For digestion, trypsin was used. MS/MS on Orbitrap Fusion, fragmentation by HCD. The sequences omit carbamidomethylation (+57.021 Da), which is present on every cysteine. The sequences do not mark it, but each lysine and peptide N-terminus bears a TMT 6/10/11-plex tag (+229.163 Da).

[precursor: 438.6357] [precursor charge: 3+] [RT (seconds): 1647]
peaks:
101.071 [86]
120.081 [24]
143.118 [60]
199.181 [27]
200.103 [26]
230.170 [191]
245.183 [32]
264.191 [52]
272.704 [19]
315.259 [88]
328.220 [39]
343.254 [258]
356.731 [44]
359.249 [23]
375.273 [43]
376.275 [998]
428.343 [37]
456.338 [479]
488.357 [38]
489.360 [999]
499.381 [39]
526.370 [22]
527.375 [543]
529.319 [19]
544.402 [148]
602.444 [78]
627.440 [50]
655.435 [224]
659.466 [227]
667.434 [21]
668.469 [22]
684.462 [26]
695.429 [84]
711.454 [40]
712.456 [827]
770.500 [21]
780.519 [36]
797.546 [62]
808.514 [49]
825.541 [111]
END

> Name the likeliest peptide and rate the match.
IIAQGLIK 0.85 / LLAQGLIK 0.10

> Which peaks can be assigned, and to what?
y1+ 376.28, y2+ 489.36, y2++ 245.18, y3+ 602.44, y4+ 659.47, b1+ 343.25, b2+ 456.34, b3+ 527.38, b4+ 655.44, b5+ 712.46, b6+ 825.54, y1-NH3+ 359.25, y5-NH3+ 770.50, b5-NH3+ 695.43, b6-NH3+ 808.51, a1+ 315.26, a2+ 428.34, a3+ 499.38, a4+ 627.44, a5+ 684.46, a6+ 797.55, int. AQ 200.10, immonium Q 101.07, intact tag 230.17

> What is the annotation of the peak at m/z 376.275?
The peak at m/z 376.275 belongs to y1+, i.e. the last residue (K), charge 1+.